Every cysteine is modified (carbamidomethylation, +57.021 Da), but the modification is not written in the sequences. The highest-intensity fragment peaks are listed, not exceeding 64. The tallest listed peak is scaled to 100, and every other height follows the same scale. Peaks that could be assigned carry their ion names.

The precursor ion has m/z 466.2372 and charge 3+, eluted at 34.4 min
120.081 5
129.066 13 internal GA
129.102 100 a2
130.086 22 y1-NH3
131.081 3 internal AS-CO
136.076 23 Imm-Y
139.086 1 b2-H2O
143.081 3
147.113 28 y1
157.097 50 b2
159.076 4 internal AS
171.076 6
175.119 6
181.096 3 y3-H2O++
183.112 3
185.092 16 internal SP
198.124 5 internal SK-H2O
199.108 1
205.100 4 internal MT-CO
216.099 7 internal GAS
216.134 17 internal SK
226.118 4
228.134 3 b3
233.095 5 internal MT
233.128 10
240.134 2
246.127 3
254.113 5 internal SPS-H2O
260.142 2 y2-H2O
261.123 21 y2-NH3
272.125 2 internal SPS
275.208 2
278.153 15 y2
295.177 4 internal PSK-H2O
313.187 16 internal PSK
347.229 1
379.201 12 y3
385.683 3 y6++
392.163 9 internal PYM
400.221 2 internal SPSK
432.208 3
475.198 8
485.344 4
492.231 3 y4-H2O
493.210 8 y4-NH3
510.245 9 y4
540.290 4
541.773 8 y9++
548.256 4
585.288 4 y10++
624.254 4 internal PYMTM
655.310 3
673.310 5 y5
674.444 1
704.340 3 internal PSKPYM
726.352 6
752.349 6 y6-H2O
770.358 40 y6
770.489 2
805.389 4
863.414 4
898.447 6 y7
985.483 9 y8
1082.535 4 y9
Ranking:
1. VGASPSKPYMTMK, probability 99%
Mods: none
Molecular formula: C61H101N15O18S2
Backbone bonds with an ion: 11 of 12
Measured neutral mass: 1395.690 Da
Order taken from the database: V1-G2

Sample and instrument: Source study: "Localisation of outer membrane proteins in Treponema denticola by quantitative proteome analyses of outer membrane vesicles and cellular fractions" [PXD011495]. The sample is from Treponema denticola ATCC 35405. For digestion, trypsin was used. The instrument was Q Exactive.